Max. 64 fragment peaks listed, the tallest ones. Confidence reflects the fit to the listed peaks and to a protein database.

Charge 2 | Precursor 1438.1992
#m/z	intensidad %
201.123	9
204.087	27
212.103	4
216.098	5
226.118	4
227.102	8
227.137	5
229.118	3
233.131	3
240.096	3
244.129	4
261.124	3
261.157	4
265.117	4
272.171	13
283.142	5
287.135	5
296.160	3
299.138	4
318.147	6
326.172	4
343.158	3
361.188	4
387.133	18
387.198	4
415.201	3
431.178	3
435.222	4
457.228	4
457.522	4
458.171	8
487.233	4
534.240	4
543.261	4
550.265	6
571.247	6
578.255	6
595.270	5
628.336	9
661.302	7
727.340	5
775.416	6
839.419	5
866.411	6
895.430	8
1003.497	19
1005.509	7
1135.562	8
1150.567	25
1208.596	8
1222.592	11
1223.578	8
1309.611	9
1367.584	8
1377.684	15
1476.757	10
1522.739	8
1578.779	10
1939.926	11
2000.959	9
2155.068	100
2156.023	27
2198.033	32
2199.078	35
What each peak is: y2 = 272.171, TAN internal = 287.135, GPY internal = 318.147, EVP internal = 326.172, b4 = 435.222, y5 = 628.336, y8 = 1003.497, b11 = 1135.562, y9 = 1150.567, y11 = 1377.684, y12 = 1476.757, y16 = 2000.959, y18 = 2155.068
Best hit: VAYTANTPGPYYTVQVFFNNQEVPR
Match confidence: high, 90%
Modified residues: none
Backbone bonds with an ion: 10 of 24
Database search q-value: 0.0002
Precursor neutral mass: 2874.384 Da
Order taken from the database: V1-T4, A5-T7, P8-G9, P10-Y11, Y12-T13, Q15-V16, F18-N20, Q21-V23, P24-R25

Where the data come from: The sample was obtained from Schistosoma mansoni. Experimental condition: material: male head; time: adult, 45 days after mouse infection; sex: male. Digestion was done with trypsin.